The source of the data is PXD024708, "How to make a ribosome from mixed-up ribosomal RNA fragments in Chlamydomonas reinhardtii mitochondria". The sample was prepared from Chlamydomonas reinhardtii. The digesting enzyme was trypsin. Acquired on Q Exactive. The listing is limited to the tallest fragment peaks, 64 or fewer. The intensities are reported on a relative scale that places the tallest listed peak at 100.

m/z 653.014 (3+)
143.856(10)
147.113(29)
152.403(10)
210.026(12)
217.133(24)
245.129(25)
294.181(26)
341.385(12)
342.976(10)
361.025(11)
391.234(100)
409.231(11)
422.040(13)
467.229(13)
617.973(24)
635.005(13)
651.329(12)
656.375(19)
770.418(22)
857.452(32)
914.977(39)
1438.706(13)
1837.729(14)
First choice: KNYERPAQISGGPPAPFK (90%)
Modified residues: none
Molecular formula: C89H137N25O25
Calculated mass: 1956.0217 Da
Backbone bonds with an ion: 7 of 17
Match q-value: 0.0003
Protein: Mitochondrial glycoprotein (CHLRE_10g447100v5, A0A2K3DAY3)
Protein's organism: Chlamydomonas reinhardtii
Residues whose order the peaks leave open: N2-I9, P13-A15
Fragment assignments:
143.856(10) unassigned
147.113(29) y1+
152.403(10) unassigned
210.026(12) unassigned
217.133(24) internal PF-CO
245.129(25) internal PF
294.181(26) y2+
341.385(12) unassigned
342.976(10) unassigned
361.025(11) unassigned
391.234(100) y3+
409.231(11) unassigned
422.040(13) unassigned
467.229(13) unassigned
617.973(24) unassigned
635.005(13) unassigned
651.329(12) b12++
656.375(19) y6+
770.418(22) y8+
857.452(32) y9+
914.977(39) y17++
1438.706(13) unassigned
1837.729(14) unassigned